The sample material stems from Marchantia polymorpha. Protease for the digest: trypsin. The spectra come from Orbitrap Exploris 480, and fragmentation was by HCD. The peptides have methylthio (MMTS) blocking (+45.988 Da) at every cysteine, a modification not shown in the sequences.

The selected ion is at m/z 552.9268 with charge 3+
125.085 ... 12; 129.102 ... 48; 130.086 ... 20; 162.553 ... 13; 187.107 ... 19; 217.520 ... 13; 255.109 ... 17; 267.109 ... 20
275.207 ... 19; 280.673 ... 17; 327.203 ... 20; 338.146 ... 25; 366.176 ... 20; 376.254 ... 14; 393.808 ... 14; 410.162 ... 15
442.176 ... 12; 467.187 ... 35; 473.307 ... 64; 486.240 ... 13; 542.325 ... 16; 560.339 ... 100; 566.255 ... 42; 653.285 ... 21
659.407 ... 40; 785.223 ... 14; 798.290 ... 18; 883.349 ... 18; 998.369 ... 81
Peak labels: 129.102 (y1-H2O) | 130.086 (y1-NH3) | 187.107 (int. VS) | 267.109 (int. EH) | 275.207 (y2) | 280.673 (y5++) | 327.203 (int. PTK) | 338.146 (b3) | 366.176 (int. HEV) | 376.254 (y3) | 442.176 (b8++) | 467.187 (b4) | 473.307 (y4) | 542.325 (y5-H2O) | 560.339 (y5) | 566.255 (b5) | 653.285 (b6) | 659.407 (y6) | 883.349 (b8) | 998.369 (b9)
Ranked matches:
1) AEHEVSDDDVSPTKK	99%
Modifications: none
Chemical formula: C68H109N19O29
Monoisotopic mass: 1655.7639 Da
Precursor error: -3.2 ppm
Matched intensity: 83%
Bonds covered: 10 of 14
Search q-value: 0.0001
Source protein: Stomatal closure-related actin-binding protein 1 (AXG93_402s1170, A0A176WCP6)
Location: 23-37
Protein's organism: Marchantia polymorpha
Observed mass: 1655.759 Da
Stretches of unproven order: A1-H3